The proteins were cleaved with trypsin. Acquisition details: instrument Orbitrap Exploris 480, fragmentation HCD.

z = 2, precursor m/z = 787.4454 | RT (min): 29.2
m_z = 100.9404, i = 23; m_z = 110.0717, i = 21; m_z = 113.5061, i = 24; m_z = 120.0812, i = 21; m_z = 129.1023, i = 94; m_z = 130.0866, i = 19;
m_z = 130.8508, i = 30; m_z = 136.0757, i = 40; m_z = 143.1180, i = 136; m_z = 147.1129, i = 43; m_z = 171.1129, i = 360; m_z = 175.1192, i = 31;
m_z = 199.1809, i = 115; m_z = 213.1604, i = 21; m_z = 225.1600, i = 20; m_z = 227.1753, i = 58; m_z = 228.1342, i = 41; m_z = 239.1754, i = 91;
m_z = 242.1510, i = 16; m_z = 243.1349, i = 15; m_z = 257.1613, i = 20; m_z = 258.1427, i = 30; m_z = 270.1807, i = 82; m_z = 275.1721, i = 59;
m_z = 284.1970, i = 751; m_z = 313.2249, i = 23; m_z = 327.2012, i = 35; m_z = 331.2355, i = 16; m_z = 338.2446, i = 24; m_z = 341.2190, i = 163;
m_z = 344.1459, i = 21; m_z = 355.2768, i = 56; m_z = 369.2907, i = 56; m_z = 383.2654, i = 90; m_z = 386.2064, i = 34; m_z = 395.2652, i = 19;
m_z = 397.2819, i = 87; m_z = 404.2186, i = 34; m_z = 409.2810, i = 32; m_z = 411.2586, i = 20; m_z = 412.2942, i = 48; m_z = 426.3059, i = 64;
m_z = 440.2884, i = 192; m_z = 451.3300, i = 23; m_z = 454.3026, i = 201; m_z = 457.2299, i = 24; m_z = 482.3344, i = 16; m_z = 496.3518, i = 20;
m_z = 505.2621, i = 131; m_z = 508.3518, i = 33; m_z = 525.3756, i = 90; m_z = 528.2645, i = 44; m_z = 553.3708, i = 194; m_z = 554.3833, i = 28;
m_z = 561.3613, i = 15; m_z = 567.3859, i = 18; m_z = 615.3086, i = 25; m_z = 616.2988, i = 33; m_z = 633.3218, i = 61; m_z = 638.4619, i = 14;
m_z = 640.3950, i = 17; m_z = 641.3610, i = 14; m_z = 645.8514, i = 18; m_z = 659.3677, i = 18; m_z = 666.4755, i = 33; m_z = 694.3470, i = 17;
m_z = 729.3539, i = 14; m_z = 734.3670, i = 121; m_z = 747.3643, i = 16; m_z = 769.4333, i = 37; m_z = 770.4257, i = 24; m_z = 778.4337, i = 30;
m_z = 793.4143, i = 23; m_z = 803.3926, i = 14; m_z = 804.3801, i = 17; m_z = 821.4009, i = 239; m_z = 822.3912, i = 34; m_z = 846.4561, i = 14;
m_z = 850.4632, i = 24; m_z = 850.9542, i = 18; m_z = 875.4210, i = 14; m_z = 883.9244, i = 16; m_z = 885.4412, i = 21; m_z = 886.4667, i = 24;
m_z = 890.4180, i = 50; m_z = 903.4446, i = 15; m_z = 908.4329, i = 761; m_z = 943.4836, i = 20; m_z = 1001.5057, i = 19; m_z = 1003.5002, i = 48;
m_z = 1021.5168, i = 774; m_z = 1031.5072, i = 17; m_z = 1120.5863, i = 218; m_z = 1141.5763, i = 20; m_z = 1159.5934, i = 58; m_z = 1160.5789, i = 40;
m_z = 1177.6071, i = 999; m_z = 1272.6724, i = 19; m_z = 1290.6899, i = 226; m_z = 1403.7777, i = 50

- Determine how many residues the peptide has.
  15 amino acid residues.

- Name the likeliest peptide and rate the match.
  AVLIGVISSTQTEQK [confident, 99%]

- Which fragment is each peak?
  1177.6071 y11
1021.5168 y9
908.4329 y8
284.1970 b3
171.1129 b2
821.4009 y7
1290.6899 y12
1120.5863 y10
454.3026 b5
553.3708 b6
143.1180 a2
505.2621 y4
734.3670 y6
199.1809 LI-28 internal
129.1023 y1-18
525.3756 a6
383.2654 VLIG internal
397.2819 b4
270.1807 IGV internal
426.3059 a5
633.3218 y5
275.1721 y2
1159.5934 y11-18
227.1753 LI internal
1403.7777 y13
890.4180 y8-18
1003.5002 y9-18
147.1129 y1
1160.5789 y11-17
404.2186 y3
386.2064 y3-18
616.2988 y5-17
258.1427 y2-17
778.4337 precursor-18(2+)
615.3086 y5-18
213.1604 VL internal
257.1613 y2-18
130.0866 y1-17
1272.6724 y12-18
645.8514 y12(2+)
804.3801 y7-17
803.3926 y7-18

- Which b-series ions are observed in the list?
  b2, b3, b4, b5 and b6.

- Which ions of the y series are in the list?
  y1, y2, y3, y4, y5, y6, y7, y8, y9, y10, y11, y12 and y13.